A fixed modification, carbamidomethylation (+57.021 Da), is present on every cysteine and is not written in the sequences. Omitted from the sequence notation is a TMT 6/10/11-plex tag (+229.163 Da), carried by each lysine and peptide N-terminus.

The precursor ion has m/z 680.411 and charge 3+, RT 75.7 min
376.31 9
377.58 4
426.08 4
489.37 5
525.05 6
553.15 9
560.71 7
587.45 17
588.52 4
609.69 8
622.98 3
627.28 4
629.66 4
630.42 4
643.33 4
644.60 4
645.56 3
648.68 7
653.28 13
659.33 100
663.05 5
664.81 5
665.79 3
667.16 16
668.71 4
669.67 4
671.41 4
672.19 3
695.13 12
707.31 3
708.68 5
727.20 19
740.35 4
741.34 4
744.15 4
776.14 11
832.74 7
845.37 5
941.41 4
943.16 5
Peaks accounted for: 376.31 [y1 +K] | 489.37 [y2 +I] | 707.31 [y4 +M[Oxidation]A] | 727.20 [y11++] | 587.45 [b1 +K] | 553.15 [b6++] | 609.69 [b7++ +L] | 667.16 [b8++ +D] | 776.14 [b10++ +M[Oxidation]A] | 832.74 [b11++ +I] | 588.52 [b1 isotope]
Hits:
1. KPPPPELDM[Oxidation]AIK | secure, 99%
PTMs: oxidation on M9
Bond coverage: 6 of 11
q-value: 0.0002
Observed mass: 2038.211 Da

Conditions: Species: Homo sapiens. The study tests whether modulating Wnt signalling (WNT3A, WNT4, WNT5A, WNT5B, WNT5A plus WNT5B, or the tankyrase inhibitor G007-LK) helps hiPSC-derived stage 7 insulin-producing cells mature toward adult human islets. Cells from three hiPSC lines at stages S6, S7 day 7, S7 day 14 and Wnt-modulated S7 cells, together with pooled adult human islets, were compared by TMT 11-plex global proteomics. Each LC-MS run is one basic-pH fraction of a multiplexed pool, so each run holds all conditions. Conditions of this sample: run type: fraction series; material: hiPSC-derived pancreatic endocrine cells and adult pancreatic islets (mixed in TMT pool); extract: basic pH reversed-phase peptide fraction. Cleavage enzyme: trypsin. Note that the data were acquired on Orbitrap Fusion with CID fragmentation. Fragment tolerance: 0.5 m/z.